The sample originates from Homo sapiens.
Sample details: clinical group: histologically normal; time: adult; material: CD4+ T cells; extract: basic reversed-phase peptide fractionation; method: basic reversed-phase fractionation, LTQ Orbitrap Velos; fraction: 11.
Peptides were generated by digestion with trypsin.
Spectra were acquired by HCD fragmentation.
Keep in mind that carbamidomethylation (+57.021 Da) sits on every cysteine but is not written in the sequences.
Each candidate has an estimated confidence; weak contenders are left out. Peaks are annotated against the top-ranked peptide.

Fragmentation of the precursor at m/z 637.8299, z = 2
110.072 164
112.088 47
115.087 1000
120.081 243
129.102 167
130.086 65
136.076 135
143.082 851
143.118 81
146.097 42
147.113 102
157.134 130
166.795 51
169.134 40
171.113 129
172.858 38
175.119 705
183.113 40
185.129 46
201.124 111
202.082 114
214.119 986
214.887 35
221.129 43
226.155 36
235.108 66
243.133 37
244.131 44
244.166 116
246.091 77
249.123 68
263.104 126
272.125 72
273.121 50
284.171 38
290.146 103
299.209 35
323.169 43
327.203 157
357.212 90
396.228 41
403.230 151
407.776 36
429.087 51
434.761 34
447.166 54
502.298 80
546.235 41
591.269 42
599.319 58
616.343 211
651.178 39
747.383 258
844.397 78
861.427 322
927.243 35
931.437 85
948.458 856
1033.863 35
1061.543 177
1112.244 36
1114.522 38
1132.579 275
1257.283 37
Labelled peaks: 112.088 is imm R-NH3, 115.087 is a(1), 143.082 is b(1), 157.134 is int AL-CO, 175.119 is y(1), 183.113 is int LS-H2O, 185.129 is int AL, 201.124 is int LS, 202.082 is int SN, 214.119 is b(2), 246.091 is int NM, 273.121 is y(2)-NH3, 290.146 is y(2), 299.209 is a(3), 327.203 is b(3), 396.228 is b(4)-H2O, 403.230 is y(3), 447.166 is int SNMN, 502.298 is y(4), 599.319 is y(5)-NH3, 616.343 is y(5), 747.383 is y(6), 844.397 is y(7)-NH3, 861.427 is y(7), 931.437 is y(8)-NH3, 948.458 is y(8), 1061.543 is y(9), 1132.579 is y(10)
Assignment: [Carbamyl]-VALSNMNVIDR
P(correct): 0.99
Next best: none
Modified residues: carbamylation on the N-terminus; Formula: C52H91N17O18S; Precursor error: +0.3 ppm; Bond coverage: 10 of 10